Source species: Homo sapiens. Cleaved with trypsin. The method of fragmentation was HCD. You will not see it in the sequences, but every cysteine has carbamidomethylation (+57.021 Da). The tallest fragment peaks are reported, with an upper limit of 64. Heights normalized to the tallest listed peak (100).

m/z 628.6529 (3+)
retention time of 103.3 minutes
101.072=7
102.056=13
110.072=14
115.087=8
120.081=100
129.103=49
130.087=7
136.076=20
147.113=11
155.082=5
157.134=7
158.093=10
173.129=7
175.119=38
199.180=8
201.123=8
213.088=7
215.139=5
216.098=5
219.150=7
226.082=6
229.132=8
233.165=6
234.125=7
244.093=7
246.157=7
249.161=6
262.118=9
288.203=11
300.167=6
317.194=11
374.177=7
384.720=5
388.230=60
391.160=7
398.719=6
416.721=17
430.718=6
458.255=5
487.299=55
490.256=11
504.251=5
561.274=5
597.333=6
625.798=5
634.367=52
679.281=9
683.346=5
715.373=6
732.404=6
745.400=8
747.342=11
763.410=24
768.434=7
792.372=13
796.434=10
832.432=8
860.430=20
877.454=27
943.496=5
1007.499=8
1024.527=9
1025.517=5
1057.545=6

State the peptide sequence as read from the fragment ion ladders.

In neutral form, the 3+ precursor at m/z 628.6529 has a mass of 1882.937 Da.

y series, C-terminal end first, starting from the mass of water plus a proton (19.018):
y1 175.119: +156.101 = R
y2 246.157: +71.038 = A
y3 317.194: +71.037 = A
y4 388.230: +71.036 = A
y5 487.299: +99.069 = V
y6 634.367: +147.068 = F
y7 763.410: +129.043 = E
y8 877.454: +114.044 = N
y9 1024.527: +147.073 = F
End of the y ladder to MH+: 859.42 = unidentified residues

b series, reading in from the N-terminus, initial value a proton (1.007):
b? 747.342: +746.335 = unidentified residues
b? 860.430: +113.088 = L/I
b? 1007.499: +147.069 = F

Sequence with mass gaps: <746.335>LFNEFVAAAR. Each L may be isoleucine.

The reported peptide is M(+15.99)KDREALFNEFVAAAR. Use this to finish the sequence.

746.335 = M(+15.99)KDREA (calculated 746.338)
Calculated mass 1882.936 Da; observed 1882.937 Da.

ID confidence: very strong
Annotated peaks: 175.119 (y(1)), 246.157 (y(2)), 317.194 (y(3)), 388.230 (y(4)), 487.299 (y(5)), 634.367 (y(6)), 763.410 (y(7)), 877.454 (y(8)), 1024.527 (y(9)), 747.342 (b(6)), 374.177 (b(6)++), 860.430 (b(7)), 430.718 (b(7)++), 1007.499 (b(8)), 504.251 (b(8)++), 561.274 (b(9)++), 625.798 (b(10)++), 158.093 (y(1)-NH3), 229.132 (y(2)-NH3), 300.167 (y(3)-NH3), 745.400 (y(7)-H2O), 683.346 (b(6)-CH4SO), 796.434 (b(7)-CH4SO), 943.496 (b(8)-CH4SO), 1057.545 (b(9)-CH4SO), 832.432 (a(7)), 216.098 (int(NE-CO)), 226.082 (int(NE-H2O)), 234.125 (int(FN-CO)), 244.093 (int(NE)), 262.118 (int(FN)), 391.160 (int(FNE)), 102.056 (Imm-E), 120.081 (Imm-F)